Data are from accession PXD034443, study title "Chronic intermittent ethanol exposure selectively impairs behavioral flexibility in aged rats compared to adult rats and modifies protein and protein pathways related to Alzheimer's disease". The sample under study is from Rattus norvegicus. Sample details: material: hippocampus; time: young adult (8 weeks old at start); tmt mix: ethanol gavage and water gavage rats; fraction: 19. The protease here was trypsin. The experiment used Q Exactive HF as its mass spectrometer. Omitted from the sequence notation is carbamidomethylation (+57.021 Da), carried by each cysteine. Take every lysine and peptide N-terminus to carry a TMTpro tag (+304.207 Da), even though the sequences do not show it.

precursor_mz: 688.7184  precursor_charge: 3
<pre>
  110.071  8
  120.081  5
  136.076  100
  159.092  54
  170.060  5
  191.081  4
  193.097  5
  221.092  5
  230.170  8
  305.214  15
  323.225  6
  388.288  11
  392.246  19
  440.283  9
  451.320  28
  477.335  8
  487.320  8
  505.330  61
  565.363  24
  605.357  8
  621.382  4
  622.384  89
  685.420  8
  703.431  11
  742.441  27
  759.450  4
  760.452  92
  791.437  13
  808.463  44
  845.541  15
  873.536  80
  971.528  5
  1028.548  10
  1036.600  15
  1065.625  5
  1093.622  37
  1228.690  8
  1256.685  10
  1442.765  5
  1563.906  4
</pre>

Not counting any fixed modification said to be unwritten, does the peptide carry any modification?
No, none.

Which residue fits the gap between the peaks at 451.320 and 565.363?
Here the gap is 114.043, a match for asparagine (N) with its residue mass of 114.043.

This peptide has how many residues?
Length: 13 residues.

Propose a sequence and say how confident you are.
SIPTGLYGYWGNK (very high, 99%)

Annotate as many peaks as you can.
136.076 = immonium Y; 159.092 = immonium W; 193.097 = YG-CO internal; 221.092 = YG internal; 305.214 = whole tag; 392.246 = b1; 451.320 = y1; 477.335 = a2; 487.320 = b2-H2O; 505.330 = b2; 565.363 = y2; 605.357 = y3-NH3; 622.384 = y3; 685.420 = b4-H2O; 703.431 = b4; 742.441 = b5-H2O; 760.452 = b5; 791.437 = y4-NH3; 808.463 = y4; 845.541 = a6; 873.536 = b6; 971.528 = y5; 1028.548 = y6; 1036.600 = b7; 1065.625 = a8; 1093.622 = b8; 1228.690 = a9; 1256.685 = b9; 1442.765 = b10

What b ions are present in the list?
b1, b2, b4, b5, b6, b7, b8, b9 and b10.